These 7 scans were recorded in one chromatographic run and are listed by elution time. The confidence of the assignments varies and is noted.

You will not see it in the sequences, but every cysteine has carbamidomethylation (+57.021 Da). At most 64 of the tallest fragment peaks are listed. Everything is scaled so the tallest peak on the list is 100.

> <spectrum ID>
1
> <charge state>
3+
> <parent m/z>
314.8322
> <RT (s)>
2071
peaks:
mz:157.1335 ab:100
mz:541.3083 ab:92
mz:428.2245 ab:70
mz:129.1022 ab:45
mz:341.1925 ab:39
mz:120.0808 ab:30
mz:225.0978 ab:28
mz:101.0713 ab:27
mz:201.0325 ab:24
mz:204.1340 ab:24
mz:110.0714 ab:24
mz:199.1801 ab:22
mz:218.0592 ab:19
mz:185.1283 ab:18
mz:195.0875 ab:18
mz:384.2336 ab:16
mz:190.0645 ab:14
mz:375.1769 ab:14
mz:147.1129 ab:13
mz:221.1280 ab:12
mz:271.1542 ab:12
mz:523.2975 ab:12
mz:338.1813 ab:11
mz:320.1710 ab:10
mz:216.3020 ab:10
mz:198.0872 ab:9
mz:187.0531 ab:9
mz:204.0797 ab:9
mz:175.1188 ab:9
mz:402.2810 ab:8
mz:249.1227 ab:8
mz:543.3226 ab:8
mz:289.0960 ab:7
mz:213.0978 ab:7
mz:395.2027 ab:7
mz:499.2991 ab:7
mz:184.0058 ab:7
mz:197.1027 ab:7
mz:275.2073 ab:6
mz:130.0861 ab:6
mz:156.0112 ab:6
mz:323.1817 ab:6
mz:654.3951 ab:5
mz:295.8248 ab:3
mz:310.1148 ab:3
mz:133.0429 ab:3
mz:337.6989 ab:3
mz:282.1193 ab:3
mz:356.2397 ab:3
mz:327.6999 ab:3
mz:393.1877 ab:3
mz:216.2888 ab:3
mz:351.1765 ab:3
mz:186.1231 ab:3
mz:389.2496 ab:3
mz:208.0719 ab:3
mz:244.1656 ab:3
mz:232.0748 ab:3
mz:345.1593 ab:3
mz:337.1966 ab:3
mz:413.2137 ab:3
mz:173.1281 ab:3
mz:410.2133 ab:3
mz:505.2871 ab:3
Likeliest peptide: GCAIISHGK
Assignment confidence: near certain
Explained intensity: 49%
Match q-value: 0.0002
Fragment assignments:
147.1129: y1
204.1340: y2
341.1925: y3
428.2245: y4
541.3083: y5
271.1542: y5(2+)
654.3951: y6
327.6999: y6(2+)
295.8248: y8(3+)
218.0592: b2
289.0960: b3
129.1022: y1-H2O
130.0861: y1-NH3
186.1231: y2-H2O
323.1817: y3-H2O
410.2133: y4-H2O
523.2975: y5-H2O
190.0645: a2
282.1193: int SHG
320.1710: int ISH-H2O
338.1813: int ISH
345.1593: int CAI
395.2027: int ISHG
110.0714: H immonium
133.0429: C(cam) immonium

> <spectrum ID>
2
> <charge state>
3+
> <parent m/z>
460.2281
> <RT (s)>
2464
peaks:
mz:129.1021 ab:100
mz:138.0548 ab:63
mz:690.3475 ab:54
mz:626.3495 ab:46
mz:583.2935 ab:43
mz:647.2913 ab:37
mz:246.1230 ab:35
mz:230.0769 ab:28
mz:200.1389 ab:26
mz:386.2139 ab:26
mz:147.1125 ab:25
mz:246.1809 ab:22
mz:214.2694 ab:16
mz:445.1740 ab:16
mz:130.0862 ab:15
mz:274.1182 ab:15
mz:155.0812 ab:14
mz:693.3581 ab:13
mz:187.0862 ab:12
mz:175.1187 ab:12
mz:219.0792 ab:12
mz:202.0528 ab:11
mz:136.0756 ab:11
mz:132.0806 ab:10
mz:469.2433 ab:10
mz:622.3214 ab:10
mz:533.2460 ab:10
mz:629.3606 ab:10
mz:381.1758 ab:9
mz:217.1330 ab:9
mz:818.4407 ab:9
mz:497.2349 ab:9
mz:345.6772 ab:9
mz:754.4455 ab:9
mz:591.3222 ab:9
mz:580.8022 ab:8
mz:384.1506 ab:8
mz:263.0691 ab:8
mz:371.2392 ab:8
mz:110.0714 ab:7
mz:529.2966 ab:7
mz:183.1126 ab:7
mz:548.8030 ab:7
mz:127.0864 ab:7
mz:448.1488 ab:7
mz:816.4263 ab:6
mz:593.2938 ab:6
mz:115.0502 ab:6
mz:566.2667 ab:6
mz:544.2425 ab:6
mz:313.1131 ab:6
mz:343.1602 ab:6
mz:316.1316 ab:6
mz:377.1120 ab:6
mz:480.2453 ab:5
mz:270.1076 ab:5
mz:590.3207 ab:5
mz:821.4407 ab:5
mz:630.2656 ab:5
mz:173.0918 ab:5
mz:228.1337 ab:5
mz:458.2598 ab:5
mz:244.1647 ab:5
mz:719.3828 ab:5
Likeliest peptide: AM[Oxidation]DNIKPAM[Oxidation]EVK
Assignment confidence: near certain
Explained intensity: 40%
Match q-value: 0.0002
Fragment assignments:
147.1125: y1
246.1809: y2
593.2938: y5
690.3475: y6
345.6772: y6(2+)
818.4407: y7
580.8022: y10(2+)
219.0792: b2
448.1488: b4
129.1021: y1-H2O
130.0862: y1-NH3
458.2598: y4-CH4SO
529.2966: y5-CH4SO
626.3495: y6-CH4SO
754.4455: y7-CH4SO
548.8030: y10-CH4SO(2+)
155.0812: b2-CH4SO
270.1076: b3-CH4SO
384.1506: b4-CH4SO
497.2349: b5-CH4SO

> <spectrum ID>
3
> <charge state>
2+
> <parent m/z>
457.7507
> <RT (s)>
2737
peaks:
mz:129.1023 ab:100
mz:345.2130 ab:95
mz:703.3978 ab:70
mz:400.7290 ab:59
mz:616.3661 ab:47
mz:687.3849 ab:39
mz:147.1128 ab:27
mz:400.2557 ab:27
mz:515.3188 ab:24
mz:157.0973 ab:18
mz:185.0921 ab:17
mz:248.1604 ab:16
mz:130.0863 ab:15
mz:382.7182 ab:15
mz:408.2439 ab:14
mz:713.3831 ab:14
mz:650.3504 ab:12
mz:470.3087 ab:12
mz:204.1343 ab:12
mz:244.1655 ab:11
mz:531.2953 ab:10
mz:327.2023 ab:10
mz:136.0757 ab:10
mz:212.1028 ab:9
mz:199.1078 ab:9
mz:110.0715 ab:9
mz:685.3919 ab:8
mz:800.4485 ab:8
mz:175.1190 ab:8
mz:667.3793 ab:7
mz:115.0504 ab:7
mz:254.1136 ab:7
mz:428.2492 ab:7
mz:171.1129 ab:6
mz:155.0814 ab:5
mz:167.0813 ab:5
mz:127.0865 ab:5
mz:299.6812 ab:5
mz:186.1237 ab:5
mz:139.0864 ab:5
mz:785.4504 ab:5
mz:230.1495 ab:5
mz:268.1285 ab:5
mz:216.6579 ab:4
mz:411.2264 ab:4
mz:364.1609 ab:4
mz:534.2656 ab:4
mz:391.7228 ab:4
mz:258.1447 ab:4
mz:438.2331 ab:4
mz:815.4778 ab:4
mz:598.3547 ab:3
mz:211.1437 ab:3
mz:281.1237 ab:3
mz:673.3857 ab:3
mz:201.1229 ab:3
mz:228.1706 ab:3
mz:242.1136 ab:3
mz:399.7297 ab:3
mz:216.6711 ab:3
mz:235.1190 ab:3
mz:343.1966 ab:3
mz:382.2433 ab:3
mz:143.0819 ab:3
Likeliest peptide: GGPSTGIPTK
Assignment confidence: near certain
Explained intensity: 68%
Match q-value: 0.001
Fragment assignments:
147.1128: y1
248.1604: y2
345.2130: y3
515.3188: y5
616.3661: y6
703.3978: y7
800.4485: y8
400.7290: y8(2+)
115.0504: b2
212.1028: b3
129.1023: y1-H2O
130.0863: y1-NH3
230.1495: y2-H2O
327.2023: y3-H2O
598.3547: y6-H2O
299.6812: y6-H2O(2+)
685.3919: y7-H2O
343.1966: y7-H2O(2+)
391.7228: y8-H2O(2+)
281.1237: b4-H2O
127.0865: int GP-CO
155.0814: int GP
157.0973: int PS-CO
167.0813: int PS-H2O
171.1129: int GI
185.0921: int PS
199.1078: int PT
211.1437: int IP
242.1136: int GPS

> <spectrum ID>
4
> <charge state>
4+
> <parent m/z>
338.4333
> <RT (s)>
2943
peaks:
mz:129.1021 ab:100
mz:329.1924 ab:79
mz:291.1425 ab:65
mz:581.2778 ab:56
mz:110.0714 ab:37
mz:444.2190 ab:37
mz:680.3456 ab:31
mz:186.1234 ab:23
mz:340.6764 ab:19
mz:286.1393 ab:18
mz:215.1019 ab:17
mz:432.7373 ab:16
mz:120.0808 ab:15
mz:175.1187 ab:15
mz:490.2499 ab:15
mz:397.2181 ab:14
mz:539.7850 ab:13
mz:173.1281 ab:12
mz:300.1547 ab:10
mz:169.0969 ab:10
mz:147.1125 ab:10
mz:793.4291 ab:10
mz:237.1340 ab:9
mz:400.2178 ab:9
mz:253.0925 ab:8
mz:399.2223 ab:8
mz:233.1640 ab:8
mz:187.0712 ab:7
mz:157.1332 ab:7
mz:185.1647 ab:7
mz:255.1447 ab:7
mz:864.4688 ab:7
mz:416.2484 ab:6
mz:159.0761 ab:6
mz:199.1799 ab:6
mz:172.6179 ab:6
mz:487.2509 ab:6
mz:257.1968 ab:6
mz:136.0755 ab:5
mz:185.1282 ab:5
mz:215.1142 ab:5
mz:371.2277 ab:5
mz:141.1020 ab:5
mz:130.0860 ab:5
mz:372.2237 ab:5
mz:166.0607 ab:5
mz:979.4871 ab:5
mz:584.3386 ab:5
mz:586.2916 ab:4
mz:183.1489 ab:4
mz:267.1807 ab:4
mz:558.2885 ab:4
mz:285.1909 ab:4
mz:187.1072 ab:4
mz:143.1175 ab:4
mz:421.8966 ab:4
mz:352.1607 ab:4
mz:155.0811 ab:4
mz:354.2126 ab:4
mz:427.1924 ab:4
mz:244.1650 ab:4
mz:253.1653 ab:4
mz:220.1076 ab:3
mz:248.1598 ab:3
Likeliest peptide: KGSVDALVHDGPR
Assignment confidence: near certain
Explained intensity: 69%
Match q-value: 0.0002
Fragment assignments:
175.1187: y1
329.1924: y3
444.2190: y4
581.2778: y5
291.1425: y5(2+)
680.3456: y6
340.6764: y6(2+)
793.4291: y7
397.2181: y7(2+)
864.4688: y8
432.7373: y8(2+)
979.4871: y9
490.2499: y9(2+)
539.7850: y10(2+)
186.1234: b2
372.2237: b4
487.2509: b5
558.2885: b6
427.1924: y4-NH3
169.0969: b2-NH3
255.1447: b3-H2O
354.2126: b4-H2O
155.0811: int GP
157.1332: int AL-CO
159.0761: int DA-CO
185.1282: int AL
187.0712: int DA
187.1072: int SV
215.1019: int VD
237.1340: int VH
253.0925: int HD
286.1393: int VDA
300.1547: int DAL
352.1607: int VHD
399.2223: int VDAL
110.0714: H immonium

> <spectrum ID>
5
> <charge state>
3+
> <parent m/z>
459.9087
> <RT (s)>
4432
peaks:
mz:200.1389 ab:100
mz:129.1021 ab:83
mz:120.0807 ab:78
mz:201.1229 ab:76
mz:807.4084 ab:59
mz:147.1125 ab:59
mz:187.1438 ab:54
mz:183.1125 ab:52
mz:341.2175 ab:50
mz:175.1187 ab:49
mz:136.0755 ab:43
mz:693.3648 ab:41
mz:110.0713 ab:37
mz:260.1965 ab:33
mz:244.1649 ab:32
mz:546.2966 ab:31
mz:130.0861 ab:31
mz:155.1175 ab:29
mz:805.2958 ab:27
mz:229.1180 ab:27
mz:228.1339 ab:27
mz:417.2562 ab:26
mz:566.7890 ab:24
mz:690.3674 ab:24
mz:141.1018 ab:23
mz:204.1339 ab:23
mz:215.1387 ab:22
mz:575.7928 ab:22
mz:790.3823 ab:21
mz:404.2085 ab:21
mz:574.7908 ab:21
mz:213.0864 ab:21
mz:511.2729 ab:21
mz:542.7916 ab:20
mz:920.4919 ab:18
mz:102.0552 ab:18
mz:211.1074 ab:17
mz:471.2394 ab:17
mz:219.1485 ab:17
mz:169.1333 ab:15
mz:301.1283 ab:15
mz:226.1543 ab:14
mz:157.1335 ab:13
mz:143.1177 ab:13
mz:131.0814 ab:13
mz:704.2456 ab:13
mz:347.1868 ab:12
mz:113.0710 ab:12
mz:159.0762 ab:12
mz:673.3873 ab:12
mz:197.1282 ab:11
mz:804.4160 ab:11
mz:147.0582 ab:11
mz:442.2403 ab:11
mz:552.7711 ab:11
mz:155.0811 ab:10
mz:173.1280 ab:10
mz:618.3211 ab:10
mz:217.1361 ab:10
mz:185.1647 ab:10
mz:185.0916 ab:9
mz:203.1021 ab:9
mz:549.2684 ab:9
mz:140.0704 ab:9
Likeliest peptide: NIETLNFENKR
Assignment confidence: near certain
Explained intensity: 35%
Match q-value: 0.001
Fragment assignments:
175.1187: y1
417.2562: y3
546.2966: y4
693.3648: y5
347.1868: y5(2+)
807.4084: y6
404.2085: y6(2+)
920.4919: y7
511.2729: y8(2+)
575.7928: y9(2+)
228.1339: b2
790.3823: y6-NH3
566.7890: y9-H2O(2+)
211.1074: b2-NH3
200.1389: a2
102.0552: E immonium
120.0807: F immonium

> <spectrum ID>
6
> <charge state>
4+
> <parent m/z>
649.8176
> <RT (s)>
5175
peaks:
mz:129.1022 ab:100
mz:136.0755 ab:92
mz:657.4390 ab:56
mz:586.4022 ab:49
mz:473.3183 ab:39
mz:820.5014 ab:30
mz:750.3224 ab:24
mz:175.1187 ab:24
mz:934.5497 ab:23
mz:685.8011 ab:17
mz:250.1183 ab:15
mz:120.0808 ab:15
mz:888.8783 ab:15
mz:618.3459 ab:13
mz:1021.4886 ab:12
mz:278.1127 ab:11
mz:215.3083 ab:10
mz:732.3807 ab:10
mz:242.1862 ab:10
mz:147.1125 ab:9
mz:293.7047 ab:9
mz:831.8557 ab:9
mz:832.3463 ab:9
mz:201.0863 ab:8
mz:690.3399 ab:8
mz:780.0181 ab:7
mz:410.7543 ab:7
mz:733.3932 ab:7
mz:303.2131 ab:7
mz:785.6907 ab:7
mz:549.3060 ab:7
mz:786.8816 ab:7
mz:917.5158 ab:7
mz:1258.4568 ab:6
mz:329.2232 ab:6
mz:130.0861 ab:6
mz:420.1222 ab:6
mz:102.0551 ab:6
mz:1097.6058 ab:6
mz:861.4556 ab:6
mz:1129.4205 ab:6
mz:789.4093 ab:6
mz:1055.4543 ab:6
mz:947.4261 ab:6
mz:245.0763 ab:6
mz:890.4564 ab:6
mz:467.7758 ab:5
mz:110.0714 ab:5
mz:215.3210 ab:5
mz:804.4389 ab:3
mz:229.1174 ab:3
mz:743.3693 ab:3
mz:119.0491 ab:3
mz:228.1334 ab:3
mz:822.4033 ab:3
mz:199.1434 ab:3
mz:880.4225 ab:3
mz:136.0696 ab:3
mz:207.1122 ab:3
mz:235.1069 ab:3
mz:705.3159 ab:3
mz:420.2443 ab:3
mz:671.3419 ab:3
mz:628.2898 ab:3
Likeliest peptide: IKIEGHCDASGSDEYNYALGLKR
Assignment confidence: near certain
Explained intensity: 63%
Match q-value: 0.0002
Fragment assignments:
175.1187: y1
303.2131: y2
473.3183: y4
586.4022: y5
293.7047: y5(2+)
657.4390: y6
329.2232: y6(2+)
820.5014: y7
410.7543: y7(2+)
934.5497: y8
467.7758: y8(2+)
1097.6058: y9
549.3060: y9(2+)
671.3419: y11(2+)
743.3693: y13(2+)
786.8816: y14(2+)
822.4033: y15(2+)
785.6907: y21(3+)
242.1862: b2
628.2898: b12(2+)
685.8011: b13(2+)
750.3224: b14(2+)
831.8557: b15(2+)
888.8783: b16(2+)
917.5158: y8-NH3
207.1122: int YA-CO
235.1069: int YA
245.0763: int DE
250.1183: int YN-CO
278.1127: int YN
102.0551: E immonium
110.0714: H immonium
136.0755: Y immonium

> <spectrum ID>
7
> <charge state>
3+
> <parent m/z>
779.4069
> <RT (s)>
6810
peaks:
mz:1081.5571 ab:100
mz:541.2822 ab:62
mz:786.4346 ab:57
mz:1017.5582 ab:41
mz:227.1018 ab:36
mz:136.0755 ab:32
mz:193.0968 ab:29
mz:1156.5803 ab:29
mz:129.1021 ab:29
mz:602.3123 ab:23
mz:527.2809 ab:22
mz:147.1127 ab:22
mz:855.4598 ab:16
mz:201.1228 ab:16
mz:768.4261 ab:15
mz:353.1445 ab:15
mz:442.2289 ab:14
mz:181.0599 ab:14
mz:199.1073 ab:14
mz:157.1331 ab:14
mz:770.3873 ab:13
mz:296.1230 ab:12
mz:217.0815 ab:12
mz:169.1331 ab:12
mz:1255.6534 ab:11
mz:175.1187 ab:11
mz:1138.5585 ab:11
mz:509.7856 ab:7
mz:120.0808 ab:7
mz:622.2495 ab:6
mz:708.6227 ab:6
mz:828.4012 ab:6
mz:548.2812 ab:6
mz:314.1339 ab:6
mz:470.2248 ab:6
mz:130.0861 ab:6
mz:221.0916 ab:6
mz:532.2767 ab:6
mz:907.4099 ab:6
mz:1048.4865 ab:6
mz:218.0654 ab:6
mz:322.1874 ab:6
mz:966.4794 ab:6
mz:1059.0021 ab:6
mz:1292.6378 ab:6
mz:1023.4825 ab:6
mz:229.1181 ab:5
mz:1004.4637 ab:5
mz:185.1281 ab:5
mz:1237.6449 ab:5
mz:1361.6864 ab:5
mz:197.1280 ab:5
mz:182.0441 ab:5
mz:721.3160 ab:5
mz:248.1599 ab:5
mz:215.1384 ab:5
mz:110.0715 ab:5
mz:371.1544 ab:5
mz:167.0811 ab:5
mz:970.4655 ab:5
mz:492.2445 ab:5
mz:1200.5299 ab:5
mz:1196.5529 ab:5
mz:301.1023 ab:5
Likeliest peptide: ALTKGESVPESGVPETM[Oxidation]FVLTK
Assignment confidence: toss-up
Alternatives: AITKGESVPESGVPETM[Oxidation]FVLTK (toss-up)
These differ only by I and L, which have the same mass.
Fragment assignments for the first candidate:
147.1127: y1
248.1599: y2
855.4598: y7
1081.5571: y9
541.2822: y9(2+)
1237.6449: y11
185.1281: b2
786.4346: b8
1156.5803: b12
1255.6534: b13
129.1021: y1-H2O
130.0861: y1-NH3
1017.5582: y9-CH4SO
532.2767: y9-H2O(2+)
768.4261: b8-H2O
157.1331: a2
169.1331: int VP-CO
197.1280: int VP
199.1073: int PE-CO
215.1384: int LT
217.0815: int ES
227.1018: int PE
296.1230: int PES-H2O
314.1339: int PES
371.1544: int PESG
470.2248: int PESGV
622.2495: int PETM[Oxidation]F
721.3160: int PETM[Oxidation]FV
120.0808: F immonium

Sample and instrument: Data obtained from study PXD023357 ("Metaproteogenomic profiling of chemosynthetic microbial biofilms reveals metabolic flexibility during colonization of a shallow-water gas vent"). Experimental condition: organism: microbial mat metagenome (Epsilon- and Gammaproteobacteria); material: filamentous microbial biofilm; setting: shallow-water marine gas vent, about 3 m depth; extract: total protein, Laemmli buffer and urea, in-gel trypsin digest; method: label-free nanoLC-MS/MS, C18, Q Exactive HF, data-dependent acquisition. Protein digestion was performed with trypsin.